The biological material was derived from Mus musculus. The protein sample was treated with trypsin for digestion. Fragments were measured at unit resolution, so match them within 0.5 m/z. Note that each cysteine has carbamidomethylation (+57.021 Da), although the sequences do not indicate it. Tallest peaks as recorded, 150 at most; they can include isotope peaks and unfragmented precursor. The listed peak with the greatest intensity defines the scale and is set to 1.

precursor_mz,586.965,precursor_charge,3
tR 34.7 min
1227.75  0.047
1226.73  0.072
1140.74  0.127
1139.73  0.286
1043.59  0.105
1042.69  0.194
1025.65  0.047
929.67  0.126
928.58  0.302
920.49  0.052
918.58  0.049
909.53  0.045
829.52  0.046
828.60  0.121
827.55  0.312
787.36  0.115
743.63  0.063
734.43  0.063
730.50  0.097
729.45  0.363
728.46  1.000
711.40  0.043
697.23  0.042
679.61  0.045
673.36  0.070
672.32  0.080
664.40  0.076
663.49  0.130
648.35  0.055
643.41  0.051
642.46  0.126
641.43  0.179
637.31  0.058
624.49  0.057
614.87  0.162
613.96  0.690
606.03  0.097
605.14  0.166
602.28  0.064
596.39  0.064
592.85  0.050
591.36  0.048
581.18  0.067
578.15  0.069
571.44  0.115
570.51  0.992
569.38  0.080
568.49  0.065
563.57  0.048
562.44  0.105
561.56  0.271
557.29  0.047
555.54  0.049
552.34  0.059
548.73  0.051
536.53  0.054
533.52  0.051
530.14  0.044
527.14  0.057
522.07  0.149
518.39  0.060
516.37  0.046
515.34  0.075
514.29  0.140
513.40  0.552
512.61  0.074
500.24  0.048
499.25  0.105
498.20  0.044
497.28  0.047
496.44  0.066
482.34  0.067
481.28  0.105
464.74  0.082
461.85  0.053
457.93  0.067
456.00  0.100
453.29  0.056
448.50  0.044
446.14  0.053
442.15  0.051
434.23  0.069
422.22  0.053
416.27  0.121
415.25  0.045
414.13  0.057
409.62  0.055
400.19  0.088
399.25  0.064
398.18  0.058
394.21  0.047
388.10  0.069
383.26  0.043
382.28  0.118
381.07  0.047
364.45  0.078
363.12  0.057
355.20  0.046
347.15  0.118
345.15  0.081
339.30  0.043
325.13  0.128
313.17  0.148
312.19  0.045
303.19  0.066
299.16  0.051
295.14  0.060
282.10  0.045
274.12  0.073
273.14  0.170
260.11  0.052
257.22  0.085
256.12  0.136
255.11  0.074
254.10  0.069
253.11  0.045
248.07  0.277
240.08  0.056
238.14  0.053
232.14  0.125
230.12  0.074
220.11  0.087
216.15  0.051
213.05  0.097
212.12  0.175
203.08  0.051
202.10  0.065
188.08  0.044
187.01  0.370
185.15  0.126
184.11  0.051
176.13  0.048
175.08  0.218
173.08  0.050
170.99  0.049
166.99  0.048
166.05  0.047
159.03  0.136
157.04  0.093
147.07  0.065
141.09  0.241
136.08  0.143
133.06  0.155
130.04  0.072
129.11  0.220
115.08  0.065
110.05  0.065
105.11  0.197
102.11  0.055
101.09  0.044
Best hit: ADSCVSPNTVSQPLKR, probability 99%
Formula: C72H123N23O26S
Theoretical neutral mass: 1757.8730 Da
Intensity explained: 44%
From protein: Nascent polypeptide-associated complex subunit alpha, muscle-specific form (Naca, P70670)
Protein positions: 572-587
Observed mass: 1757.873 Da
Residues whose order the peaks leave open: A1-D2, S3-C4
Identified fragments: 175.08 (y1), 303.19 (y2), 513.40 (y4), 641.43 (y5), 728.46 (y6), 827.55 (y7), 928.58 (y8), 464.74 (y8 2+), 1042.69 (y9), 522.07 (y9 2+), 1139.73 (y10), 570.51 (y10 2+), 1226.73 (y11), 613.96 (y11 2+), 787.36 (y14 2+), 187.01 (b2), 434.23 (b4), 672.32 (b13 2+), 256.12 (b3-H2O), 602.28 (b6-H2O), 159.03 (a2), 416.27 (y3 or b8 2+), 663.49 (y12 2+ or b13-H2O 2+), 514.29 (y4 13C), 729.45 (y6 13C), 828.60 (y7 13C), 929.67 (y8 13C), 1043.59 (y9 13C), 1140.74 (y10 13C), 1227.75 (y11 13C)